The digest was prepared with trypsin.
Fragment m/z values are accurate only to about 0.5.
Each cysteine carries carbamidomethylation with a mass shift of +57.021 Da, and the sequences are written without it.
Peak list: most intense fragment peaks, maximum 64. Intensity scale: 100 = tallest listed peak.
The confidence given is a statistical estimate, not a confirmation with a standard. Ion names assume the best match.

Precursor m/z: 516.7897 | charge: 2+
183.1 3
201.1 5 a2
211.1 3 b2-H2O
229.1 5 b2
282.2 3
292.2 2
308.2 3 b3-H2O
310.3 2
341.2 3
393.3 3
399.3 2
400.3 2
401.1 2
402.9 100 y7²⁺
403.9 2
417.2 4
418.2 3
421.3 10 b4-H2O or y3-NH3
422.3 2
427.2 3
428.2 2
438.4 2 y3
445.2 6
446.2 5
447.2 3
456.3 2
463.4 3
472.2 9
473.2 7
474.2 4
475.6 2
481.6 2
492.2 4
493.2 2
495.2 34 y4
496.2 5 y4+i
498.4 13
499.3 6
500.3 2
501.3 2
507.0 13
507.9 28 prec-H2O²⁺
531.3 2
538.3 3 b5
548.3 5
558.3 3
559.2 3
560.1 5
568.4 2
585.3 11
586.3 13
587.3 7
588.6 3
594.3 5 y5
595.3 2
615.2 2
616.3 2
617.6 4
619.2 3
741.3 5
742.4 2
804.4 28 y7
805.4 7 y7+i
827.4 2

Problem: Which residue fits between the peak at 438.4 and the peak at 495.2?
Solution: The step is 56.8; glycine (G) has residue mass 57.0 and matches it.

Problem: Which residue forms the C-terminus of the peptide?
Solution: K = lysine.

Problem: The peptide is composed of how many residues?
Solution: Its length is 9 residues.

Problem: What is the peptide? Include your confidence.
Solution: EVPLVGQYK (confident)

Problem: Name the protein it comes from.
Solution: Protein disulfide-isomerase (CGI_10019057, K1QCC9), residues 371 to 379; it is shared, with other genes numbering 5.

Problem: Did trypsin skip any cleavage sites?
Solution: No missed sites.

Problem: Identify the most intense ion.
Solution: The identity of the m/z 402.9 peak is y7²⁺: the last 7 residues (PLVGQYK), charge 2+.